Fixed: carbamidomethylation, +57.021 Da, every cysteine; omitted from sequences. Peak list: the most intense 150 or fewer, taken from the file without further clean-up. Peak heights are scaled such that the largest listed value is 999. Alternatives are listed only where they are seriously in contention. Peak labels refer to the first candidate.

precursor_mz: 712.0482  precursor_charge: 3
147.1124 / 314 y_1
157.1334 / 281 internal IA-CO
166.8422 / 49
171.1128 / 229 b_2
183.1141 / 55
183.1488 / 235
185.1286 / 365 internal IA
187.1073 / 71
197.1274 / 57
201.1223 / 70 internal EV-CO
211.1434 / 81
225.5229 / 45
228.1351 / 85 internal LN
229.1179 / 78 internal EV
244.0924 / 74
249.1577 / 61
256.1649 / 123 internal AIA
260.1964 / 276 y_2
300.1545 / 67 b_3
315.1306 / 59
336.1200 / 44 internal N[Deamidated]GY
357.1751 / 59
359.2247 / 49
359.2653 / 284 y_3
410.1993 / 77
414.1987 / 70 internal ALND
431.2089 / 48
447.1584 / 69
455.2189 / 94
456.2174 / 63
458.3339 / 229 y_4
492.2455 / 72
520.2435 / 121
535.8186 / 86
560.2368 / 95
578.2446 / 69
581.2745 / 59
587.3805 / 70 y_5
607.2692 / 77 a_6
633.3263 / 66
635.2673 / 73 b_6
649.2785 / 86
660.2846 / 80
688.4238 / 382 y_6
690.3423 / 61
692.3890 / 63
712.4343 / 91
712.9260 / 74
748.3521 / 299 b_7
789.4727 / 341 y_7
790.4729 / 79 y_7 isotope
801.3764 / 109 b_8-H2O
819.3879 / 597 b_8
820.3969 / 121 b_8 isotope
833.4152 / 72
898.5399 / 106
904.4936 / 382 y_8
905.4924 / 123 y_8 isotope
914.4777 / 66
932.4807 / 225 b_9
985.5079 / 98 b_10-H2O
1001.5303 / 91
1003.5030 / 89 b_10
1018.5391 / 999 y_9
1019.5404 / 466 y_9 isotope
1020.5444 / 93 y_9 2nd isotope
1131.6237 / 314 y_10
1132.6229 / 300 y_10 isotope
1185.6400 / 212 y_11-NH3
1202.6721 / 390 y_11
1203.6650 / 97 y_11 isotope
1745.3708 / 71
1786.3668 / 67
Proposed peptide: VAEN[Deamidated]GYIAIALNDTTEVVIK
Confidence in the match: leaning, 80%
Not ruled out: other - doubtful, 20%
Observed mass: 2133.123 Da

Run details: This one is from Escherichia coli. Benchmark for protein-based stable isotope probing (Protein-SIP) algorithms. Escherichia coli was grown to near-complete labeling on M9 glucose in which 1% or 10% of the glucose was single-carbon (13C2) or fully labeled (13C1-6) 13C glucose, in triplicate cultures. Labeled cells were then mixed with unlabeled cells at fixed ratios (50% to 99% unlabeled) to test quantification of partial labeling. Recorded for this sample: strain: K-12; material: cell pellet; medium: M9 minimal medium with glucose. Cleaved with trypsin. The instrument in this experiment was Q Exactive Plus; ions were fragmented by HCD.